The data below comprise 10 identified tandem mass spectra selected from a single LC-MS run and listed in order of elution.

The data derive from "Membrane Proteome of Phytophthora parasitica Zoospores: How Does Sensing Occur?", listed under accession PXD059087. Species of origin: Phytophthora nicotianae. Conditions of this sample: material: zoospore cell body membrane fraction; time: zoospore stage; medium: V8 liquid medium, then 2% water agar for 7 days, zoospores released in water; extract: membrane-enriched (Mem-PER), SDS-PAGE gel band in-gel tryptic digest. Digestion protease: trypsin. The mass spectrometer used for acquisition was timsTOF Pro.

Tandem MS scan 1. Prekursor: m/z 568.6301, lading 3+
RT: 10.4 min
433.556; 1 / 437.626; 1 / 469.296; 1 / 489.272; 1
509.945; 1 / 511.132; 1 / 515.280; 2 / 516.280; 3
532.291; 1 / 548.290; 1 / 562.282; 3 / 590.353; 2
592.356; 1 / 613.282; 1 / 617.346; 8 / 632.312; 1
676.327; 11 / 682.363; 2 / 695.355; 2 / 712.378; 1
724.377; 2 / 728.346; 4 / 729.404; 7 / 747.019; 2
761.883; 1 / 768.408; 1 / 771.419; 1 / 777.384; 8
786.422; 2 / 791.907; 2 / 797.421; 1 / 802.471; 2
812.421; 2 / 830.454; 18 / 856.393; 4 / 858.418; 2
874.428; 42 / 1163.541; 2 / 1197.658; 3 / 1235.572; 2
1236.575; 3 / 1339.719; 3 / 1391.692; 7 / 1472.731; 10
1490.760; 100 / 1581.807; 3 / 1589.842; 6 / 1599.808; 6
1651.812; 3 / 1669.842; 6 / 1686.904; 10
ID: NVVRPYTPTNTNAEK - confident
Precursor mass error: +2.7 ppm | Explained intensity: 66% | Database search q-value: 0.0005
Assigned peaks: y5 = 562.282; y6 = 676.327; y7 = 777.384; y8 = 874.428; y12 = 1391.692; y13 = 1490.760; y14 = 1589.842; b6 = 729.404; b7 = 830.454; y14-18^2 = 786.422; b6-17 = 712.378

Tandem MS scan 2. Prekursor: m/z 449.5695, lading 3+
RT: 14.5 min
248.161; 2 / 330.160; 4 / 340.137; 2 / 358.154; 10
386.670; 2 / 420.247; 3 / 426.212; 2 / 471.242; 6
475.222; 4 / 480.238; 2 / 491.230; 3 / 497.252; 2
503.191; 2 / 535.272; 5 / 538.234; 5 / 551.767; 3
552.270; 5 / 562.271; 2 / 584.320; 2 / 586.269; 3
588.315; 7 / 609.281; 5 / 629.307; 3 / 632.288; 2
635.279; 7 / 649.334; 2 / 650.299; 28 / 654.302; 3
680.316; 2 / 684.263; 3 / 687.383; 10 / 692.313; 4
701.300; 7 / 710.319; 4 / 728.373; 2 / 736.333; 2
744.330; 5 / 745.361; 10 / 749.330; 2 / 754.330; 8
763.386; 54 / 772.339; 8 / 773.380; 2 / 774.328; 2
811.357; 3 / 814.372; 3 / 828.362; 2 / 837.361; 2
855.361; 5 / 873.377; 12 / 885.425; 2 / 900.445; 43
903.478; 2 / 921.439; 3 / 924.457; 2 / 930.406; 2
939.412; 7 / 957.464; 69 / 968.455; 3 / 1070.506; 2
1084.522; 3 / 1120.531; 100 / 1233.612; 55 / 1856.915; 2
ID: IIYGHLDDATTK - confident
Precursor mass error: -0.8 ppm | Explained intensity: 66% | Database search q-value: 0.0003
Assigned peaks: y2 = 248.161; y4 = 420.247; y5 = 535.272; y6 = 650.299; y7 = 763.386; y8 = 900.445; y9 = 957.464; y10 = 1120.531; y11 = 1233.612; b5 = 584.320; y6-18 = 632.288; y10-18^2 = 551.767; int YGH = 358.154

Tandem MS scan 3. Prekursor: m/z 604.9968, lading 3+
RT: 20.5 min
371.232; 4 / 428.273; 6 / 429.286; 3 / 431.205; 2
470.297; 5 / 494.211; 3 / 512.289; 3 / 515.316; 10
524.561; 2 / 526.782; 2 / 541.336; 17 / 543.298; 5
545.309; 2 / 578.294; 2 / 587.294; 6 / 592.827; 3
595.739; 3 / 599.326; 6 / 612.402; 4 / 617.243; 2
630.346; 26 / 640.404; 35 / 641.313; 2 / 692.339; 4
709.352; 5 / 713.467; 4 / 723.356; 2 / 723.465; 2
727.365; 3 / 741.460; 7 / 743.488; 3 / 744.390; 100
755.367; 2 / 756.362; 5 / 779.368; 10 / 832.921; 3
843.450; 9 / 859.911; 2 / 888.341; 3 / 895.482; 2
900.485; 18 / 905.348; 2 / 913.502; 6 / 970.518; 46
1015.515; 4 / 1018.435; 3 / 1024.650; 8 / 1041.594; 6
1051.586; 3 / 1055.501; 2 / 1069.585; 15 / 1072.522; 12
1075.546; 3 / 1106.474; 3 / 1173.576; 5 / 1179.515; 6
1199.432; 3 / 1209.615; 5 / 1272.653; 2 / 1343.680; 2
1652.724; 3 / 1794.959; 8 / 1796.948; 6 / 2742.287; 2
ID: KEIVAVTGDGVNDSPALK - confident
Precursor mass error: +3.1 ppm | Explained intensity: 73% | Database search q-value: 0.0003
Assigned peaks: y5 = 515.316; y6 = 630.346; y7 = 744.390; y8 = 843.450; y9 = 900.485; y10 = 1015.515; y11 = 1072.522; y12 = 1173.576; y12^2 = 587.294; y13 = 1272.653; y14 = 1343.680; b3 = 371.232; b4 = 470.297; b5 = 541.336; b6 = 640.404; b7 = 741.460; b9 = 913.502; b10 = 970.518; b11 = 1069.585; y7-17 = 727.365; y11-17 = 1055.501; y12-18^2 = 578.294; b9-18 = 895.482; b11-18 = 1051.586; b11-17^2 = 526.782; b13-17^2 = 641.313; a11 = 1041.594; parent-17^3 = 599.326

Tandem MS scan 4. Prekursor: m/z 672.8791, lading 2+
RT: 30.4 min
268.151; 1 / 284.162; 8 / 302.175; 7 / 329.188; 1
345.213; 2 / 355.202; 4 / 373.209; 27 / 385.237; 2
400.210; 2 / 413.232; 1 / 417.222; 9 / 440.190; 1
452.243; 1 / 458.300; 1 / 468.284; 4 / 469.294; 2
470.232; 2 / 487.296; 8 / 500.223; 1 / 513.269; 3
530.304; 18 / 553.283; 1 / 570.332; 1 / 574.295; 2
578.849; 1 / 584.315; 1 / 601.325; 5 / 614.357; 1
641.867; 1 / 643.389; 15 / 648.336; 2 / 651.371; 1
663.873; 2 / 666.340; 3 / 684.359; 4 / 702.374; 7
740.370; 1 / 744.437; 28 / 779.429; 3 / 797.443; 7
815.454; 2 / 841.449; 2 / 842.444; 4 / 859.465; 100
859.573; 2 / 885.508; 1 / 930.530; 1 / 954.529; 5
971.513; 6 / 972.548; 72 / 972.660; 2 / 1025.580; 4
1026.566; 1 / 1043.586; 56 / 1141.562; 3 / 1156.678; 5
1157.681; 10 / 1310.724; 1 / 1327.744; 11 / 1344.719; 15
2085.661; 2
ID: TSIAIDTIINQR - confident
Precursor mass error: +2.1 ppm | Explained intensity: 80% | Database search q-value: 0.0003 | Species: Phytophthora nicotianae
Assigned peaks: y3 = 417.222; y4 = 530.304; y5 = 643.389; y6 = 744.437; y7 = 859.465; y8 = 972.548; y9 = 1043.586; y10 = 1156.678; y10^2 = 578.849; b3 = 302.175; b4 = 373.209; b6 = 601.325; b7 = 702.374; b8 = 815.454; y7-18 = 841.449; y7-17 = 842.444; y8-18 = 954.529; y9-18 = 1025.580; y9-17 = 1026.566; y10-17^2 = 570.332; b3-18 = 284.162; b4-18 = 355.202; b5-18 = 468.284; b7-18 = 684.359; b8-18 = 797.443; a4 = 345.213; parent-18^2 = 663.873

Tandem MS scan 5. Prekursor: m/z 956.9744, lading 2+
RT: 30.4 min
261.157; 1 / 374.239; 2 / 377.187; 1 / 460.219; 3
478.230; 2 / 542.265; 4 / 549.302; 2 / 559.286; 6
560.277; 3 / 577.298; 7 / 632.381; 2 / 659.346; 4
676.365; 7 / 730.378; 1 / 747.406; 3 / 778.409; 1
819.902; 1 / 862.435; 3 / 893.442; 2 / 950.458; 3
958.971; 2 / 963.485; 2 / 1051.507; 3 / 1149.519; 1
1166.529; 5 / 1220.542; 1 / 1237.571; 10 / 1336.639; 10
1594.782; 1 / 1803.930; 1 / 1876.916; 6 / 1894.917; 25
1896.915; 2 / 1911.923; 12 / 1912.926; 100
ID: QFTTVVADTGDFEQINK - confident
Precursor mass error: +6.7 ppm | Explained intensity: 77% | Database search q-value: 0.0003
Assigned peaks: y2 = 261.157; y3 = 374.239; y6 = 778.409; y7 = 893.442; y8 = 950.458; y9 = 1051.507; y10 = 1166.529; y11 = 1237.571; y12 = 1336.639; b3 = 377.187; b4 = 478.230; b5 = 577.298; b6 = 676.365; b7 = 747.406; b8 = 862.435; b9 = 963.485; y10-17 = 1149.519; y11-17 = 1220.542; b4-18 = 460.219; b5-18 = 559.286; b5-17 = 560.277; b6-17 = 659.346; b7-17 = 730.378; a5 = 549.302; parent = 1912.926

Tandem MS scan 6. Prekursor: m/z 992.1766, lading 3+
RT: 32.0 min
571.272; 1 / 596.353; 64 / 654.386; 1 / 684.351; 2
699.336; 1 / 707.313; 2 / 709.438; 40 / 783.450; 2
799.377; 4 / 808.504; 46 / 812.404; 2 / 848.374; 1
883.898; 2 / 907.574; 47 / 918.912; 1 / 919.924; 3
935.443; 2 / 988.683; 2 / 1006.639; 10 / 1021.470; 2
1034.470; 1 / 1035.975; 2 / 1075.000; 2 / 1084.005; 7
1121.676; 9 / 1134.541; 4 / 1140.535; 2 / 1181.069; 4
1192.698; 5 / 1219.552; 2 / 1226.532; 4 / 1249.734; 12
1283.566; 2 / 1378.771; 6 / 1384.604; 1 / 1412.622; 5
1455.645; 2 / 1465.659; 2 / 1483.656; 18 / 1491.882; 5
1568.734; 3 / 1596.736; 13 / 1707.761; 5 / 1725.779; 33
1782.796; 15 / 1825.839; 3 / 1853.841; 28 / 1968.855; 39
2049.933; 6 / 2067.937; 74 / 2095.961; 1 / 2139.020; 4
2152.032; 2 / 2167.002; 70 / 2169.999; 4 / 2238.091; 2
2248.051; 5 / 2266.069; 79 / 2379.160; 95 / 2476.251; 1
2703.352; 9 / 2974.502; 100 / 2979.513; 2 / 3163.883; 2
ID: AEVTGHVGM[+15.9949]EQAGEALEGADVVVIPAGVPR - confident
Precursor mass error: +7.2 ppm | Explained intensity: 93% | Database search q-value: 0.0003
Assigned peaks: y6 = 596.353; y7 = 709.438; y8 = 808.504; y9 = 907.574; y10 = 1006.639; y11 = 1121.676; y12 = 1192.698; y13 = 1249.734; y14 = 1378.771; b12 = 1226.532; b13 = 1283.566; b14 = 1412.622; b15 = 1483.656; b16 = 1596.736; b17 = 1725.779; b18 = 1782.796; b19 = 1853.841; b20 = 1968.855; b21 = 2067.937; b21^2 = 1034.470; b22 = 2167.002; b22^2 = 1084.005; b23 = 2266.069; b24 = 2379.160; b28 = 2703.352; b15-18 = 1465.659; b17-18 = 1707.761; b19-17^2 = 918.912; b21-18 = 2049.933; b22-18^2 = 1075.000; b23-18 = 2248.051; b24-18^2 = 1181.069; a16 = 1568.734; a19 = 1825.839; a22 = 2139.020; parent = 2974.502

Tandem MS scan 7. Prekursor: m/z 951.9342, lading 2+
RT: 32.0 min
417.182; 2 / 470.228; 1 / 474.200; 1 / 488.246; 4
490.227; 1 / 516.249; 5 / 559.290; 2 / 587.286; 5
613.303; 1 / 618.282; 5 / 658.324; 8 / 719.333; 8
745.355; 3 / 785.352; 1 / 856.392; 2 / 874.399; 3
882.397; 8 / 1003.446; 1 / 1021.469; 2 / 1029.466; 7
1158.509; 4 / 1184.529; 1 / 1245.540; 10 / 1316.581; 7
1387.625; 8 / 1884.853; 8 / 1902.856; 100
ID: LGMDVAASEFYTGAEDAR - confident
Precursor mass error: +3.8 ppm | Explained intensity: 92% | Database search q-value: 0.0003
Assigned peaks: y4 = 490.227; y6 = 618.282; y7 = 719.333; y8 = 882.397; y9 = 1029.466; y10 = 1158.509; y11 = 1245.540; y12 = 1316.581; y13 = 1387.625; b4 = 417.182; b5 = 516.249; b6 = 587.286; b7 = 658.324; b8 = 745.355; b9 = 874.399; b10 = 1021.469; b11 = 1184.529; b9-18 = 856.392; a6 = 559.290; parent = 1902.856

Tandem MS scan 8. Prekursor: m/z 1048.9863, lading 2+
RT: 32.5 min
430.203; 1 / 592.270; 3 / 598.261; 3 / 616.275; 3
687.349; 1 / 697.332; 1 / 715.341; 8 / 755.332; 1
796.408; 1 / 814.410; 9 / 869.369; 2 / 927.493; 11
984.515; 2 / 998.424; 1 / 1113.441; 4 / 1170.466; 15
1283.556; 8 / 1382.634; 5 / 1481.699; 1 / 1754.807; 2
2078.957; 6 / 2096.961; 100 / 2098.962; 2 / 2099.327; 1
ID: ADGVSWVVIGDENYGEGSSR - confident
Precursor mass error: +6.4 ppm | Explained intensity: 95% | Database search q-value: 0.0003
Assigned peaks: y6 = 592.270; y7 = 755.332; y8 = 869.369; y9 = 998.424; y10 = 1113.441; y11 = 1170.466; y12 = 1283.556; y13 = 1382.634; y14 = 1481.699; y16 = 1754.807; b6 = 616.275; b7 = 715.341; b8 = 814.410; b9 = 927.493; b10 = 984.515; b6-18 = 598.261; b7-18 = 697.332; b8-18 = 796.408; a7 = 687.349; parent = 2096.961

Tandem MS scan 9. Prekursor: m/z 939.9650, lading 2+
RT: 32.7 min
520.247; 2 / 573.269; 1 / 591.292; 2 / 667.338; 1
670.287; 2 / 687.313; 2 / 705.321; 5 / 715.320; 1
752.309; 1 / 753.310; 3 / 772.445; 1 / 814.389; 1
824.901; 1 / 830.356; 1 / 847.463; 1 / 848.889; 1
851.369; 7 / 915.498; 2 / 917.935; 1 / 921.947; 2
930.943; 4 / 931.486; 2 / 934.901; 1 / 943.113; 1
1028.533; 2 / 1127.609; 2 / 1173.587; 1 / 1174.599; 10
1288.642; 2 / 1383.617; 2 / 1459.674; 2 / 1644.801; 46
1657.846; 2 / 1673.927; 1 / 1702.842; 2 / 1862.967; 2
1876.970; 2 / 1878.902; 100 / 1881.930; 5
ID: FSPSTANPLIVSC[+57.0215]GWDK - probable
Precursor mass error: +9.2 ppm | Explained intensity: 81% | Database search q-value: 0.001
Assigned peaks: y6 = 752.309; y7 = 851.369; y10 = 1174.599; y11 = 1288.642; y15 = 1644.801; b5 = 520.247; b7 = 705.321; b10 = 1028.533; b11 = 1127.609; y15-17^2 = 814.389; b6-18 = 573.269; b7-18 = 687.313; parent-18^2 = 930.943; parent = 1878.902

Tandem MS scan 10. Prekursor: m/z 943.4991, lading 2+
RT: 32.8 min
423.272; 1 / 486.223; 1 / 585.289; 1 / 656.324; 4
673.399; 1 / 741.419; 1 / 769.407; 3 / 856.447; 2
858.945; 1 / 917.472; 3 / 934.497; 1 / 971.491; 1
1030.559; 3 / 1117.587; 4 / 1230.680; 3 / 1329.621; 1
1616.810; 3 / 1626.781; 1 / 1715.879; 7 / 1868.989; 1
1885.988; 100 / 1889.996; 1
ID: AVVGEEALSLEDHLYLK - confident
Precursor mass error: +0.2 ppm | Explained intensity: 93% | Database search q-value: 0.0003
Assigned peaks: y5 = 673.399; y7 = 917.472; y8 = 1030.559; y9 = 1117.587; y10 = 1230.680; y14 = 1616.810; y15 = 1715.879; b6 = 585.289; b7 = 656.324; b8 = 769.407; b9 = 856.447; b15 = 1626.781; parent-18^2 = 934.497; parent = 1885.988